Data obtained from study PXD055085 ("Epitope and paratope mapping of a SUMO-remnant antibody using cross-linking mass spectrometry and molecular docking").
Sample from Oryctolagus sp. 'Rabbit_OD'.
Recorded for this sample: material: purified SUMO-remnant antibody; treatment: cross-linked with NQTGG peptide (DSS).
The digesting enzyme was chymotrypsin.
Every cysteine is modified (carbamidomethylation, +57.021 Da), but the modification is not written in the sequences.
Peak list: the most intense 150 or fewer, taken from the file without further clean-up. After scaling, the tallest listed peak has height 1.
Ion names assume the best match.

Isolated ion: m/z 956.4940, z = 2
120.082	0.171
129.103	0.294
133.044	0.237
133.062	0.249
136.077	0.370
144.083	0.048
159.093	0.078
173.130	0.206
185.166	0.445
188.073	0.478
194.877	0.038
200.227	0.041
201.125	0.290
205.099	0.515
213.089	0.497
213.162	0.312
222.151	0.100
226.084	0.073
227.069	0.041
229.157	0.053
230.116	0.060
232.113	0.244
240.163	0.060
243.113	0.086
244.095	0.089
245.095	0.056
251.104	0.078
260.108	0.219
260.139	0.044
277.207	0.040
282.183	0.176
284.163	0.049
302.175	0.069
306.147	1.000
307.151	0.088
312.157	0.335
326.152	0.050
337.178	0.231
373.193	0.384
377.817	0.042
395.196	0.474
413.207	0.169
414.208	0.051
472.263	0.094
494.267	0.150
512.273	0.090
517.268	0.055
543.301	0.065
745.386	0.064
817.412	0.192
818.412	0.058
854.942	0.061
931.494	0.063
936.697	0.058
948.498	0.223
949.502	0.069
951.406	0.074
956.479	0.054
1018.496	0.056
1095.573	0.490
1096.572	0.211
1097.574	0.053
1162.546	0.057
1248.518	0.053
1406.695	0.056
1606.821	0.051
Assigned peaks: 205.10 (y1), 306.15 (y2), 817.41 (y7), 213.16 (b2), 373.19 (b3), 472.26 (b4), 543.30 (b5), 948.50 (b8), 1095.57 (b9), 1606.82 (b14), 745.39 (b13-H2O 2+), 185.17 (a2), 173.13 (internal-VT-CO), 201.13 (internal-VT), 213.09 (internal-PD), 232.11 (internal-VC-CO), 260.11 (internal-VC), 284.16 (internal-TVT-H2O), 302.18 (internal-TVT), 312.16 (internal-PDV), 413.21 (internal-PDVT), 512.27 (internal-PDVTV), 120.08 (immonium F), 133.04 (immonium C(cam)), 136.08 (immonium Y), 159.09 (immonium W), 307.15 (y2 isotope), 414.21 (internal-PDVT isotope), 818.41 (y7 isotope), 949.50 (b8 isotope), 1096.57 (b9 isotope), 1097.57 (b9 2nd isotope)
ID: IVCVANKYFPDVTVTW, 99%
Modified residues: only the fixed ones
Calculated mass: 1910.9601 Da
Explained intensity: 67%
Bonds covered: 8 of 15
Neutral mass: 1910.973 Da
Residues the ladder does not order: I1-V2, N6-Y8, P10-V14